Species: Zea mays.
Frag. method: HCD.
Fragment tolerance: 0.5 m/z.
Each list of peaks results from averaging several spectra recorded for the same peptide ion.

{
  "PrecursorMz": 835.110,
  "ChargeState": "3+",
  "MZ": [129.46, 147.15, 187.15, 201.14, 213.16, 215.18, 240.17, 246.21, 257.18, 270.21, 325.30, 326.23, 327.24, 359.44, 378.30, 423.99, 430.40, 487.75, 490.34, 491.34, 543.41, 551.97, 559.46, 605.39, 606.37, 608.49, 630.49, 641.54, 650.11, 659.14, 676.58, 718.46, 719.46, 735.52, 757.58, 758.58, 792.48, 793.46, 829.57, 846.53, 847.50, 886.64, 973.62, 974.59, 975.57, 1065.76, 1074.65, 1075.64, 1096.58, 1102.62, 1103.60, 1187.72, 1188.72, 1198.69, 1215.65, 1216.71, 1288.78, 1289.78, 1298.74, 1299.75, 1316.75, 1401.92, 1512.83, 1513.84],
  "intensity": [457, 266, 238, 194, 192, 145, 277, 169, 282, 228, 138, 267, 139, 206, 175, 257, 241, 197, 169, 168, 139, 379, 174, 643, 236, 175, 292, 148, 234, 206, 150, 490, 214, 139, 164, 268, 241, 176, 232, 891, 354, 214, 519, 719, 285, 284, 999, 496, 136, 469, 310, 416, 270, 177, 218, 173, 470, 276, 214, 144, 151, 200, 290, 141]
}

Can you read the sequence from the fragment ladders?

The precursor ion (m/z 835.110, charge 3+) has a neutral mass of 2502.308 Da.

y ladder as read from the C-terminus, with water plus a proton (19.018) as the base:
y1 147.15: +128.13 = K/Q
y2 246.21: +99.06 = V
y3 359.44: +113.23 = L/I
y4 430.40: +70.96 = A
y5 559.46: +129.06 = E
y6 630.49: +71.03 = A
y7 758.58: +128.09 = K/Q
y8 886.64: +128.06 = K/Q
y9 973.62: +86.98 = S
y10 1074.65: +101.03 = T
y11 1187.72: +113.07 = L/I
y12 1288.78: +101.06 = T
y13 1401.92: +113.14 = L/I
From the end of the y ladder to the whole peptide (MH+): 1101.40 = an open gap

The b ladder begins at 1.007 (a proton) and is read from the N-terminus:
b? 490.34: +489.33 = an open gap
b? 605.39: +115.05 = D
b? 718.46: +113.07 = L/I
b? 846.53: +128.07 = K/Q
b? 974.59: +128.06 = K/Q
b? 1102.62: +128.03 = K/Q
b? 1215.65: +113.03 = L/I
b? 1316.75: +101.10 = T

Together the steps give [gap 489.33]DL(K/Q)(K/Q)(K/Q)LTLTS(K/Q)(K/Q)AEALV(K/Q), with each open stretch written as its mass. L stands for leucine or isoleucine, which have the same mass.

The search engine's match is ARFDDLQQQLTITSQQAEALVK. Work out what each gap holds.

- ARFD: calculated 489.234, observed 489.33
The peptide's calculated mass is 2502.308 Da.

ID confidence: almost certain, 99%
Ions assigned: 147.15: y1, 246.21: y2, 359.44: y3, 430.40: y4, 559.46: y5, 630.49: y6, 758.58: y7, 886.64: y8, 973.62: y9, 1074.65: y10, 1187.72: y11, 1288.78: y12, 1401.92: y13, 490.34: b4, 605.39: b5, 718.46: b6, 846.53: b7, 423.99: b7^2, 974.59: b8, 1102.62: b9, 551.97: b9^2, 1215.65: b10, 608.49: b10^2, 1316.75: b11, 659.14: b11^2, 1198.69: b10-NH3, 1298.74: b11-H2O, 650.11: b11-H2O^2, 487.75: b8^2 or y9^2, 1512.83: b13-H2O or y14-NH3, 606.37: b5 isotope, 719.46: b6 isotope, 847.50: b7 isotope, 975.57: b8 isotope, 1075.64: y10 isotope, 1103.60: b9 isotope, 1188.72: y11 isotope, 1289.78: y12 isotope, 1299.75: b11-H2O isotope